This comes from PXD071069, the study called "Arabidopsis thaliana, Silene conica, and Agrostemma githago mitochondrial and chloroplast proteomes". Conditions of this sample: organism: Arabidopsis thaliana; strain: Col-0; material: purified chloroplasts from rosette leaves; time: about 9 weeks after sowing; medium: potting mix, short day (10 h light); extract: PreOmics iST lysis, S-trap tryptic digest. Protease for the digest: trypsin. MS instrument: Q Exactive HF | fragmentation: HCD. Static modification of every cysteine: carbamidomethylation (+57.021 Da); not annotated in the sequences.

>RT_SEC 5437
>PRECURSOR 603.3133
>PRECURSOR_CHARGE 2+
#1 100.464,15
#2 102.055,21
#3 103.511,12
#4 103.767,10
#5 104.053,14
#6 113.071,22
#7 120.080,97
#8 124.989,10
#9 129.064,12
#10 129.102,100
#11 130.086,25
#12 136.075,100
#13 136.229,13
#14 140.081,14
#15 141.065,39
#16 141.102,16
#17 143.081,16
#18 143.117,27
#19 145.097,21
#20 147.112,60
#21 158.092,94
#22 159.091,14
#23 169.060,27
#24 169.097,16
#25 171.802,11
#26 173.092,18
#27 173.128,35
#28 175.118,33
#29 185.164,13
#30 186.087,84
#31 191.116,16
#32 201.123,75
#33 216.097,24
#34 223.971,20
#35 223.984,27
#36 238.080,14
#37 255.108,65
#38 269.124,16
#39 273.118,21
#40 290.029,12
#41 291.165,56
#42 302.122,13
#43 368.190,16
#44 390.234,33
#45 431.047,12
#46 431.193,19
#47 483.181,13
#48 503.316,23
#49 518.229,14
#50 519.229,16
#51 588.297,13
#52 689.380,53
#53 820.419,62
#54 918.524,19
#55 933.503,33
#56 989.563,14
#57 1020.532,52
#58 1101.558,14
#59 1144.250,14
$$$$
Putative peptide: NASLMADIVGSK
Certainty: 99%
PTMs: none | Theoretical neutral mass: 1204.6122 Da | Precursor mass error: -0.1 ppm | Bond coverage: 8 of 11 | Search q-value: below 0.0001 | Precursor neutral mass: 1204.612 Da
Peaks accounted for: y1 at 147.11; y3 at 291.17; y4 at 390.23; y5 at 503.32; y7 at 689.38; y8 at 820.42; y9 at 933.50; y10 at 1020.53; b2 at 186.09; b3 at 273.12; y1-H2O at 129.10; y1-NH3 at 130.09; b2-NH3 at 169.06; b3-H2O at 255.11; b4-H2O at 368.19; a2 at 158.09; SL-CO internal at 173.13; SL internal at 201.12; LMAD internal at 431.19; Imm-M at 104.05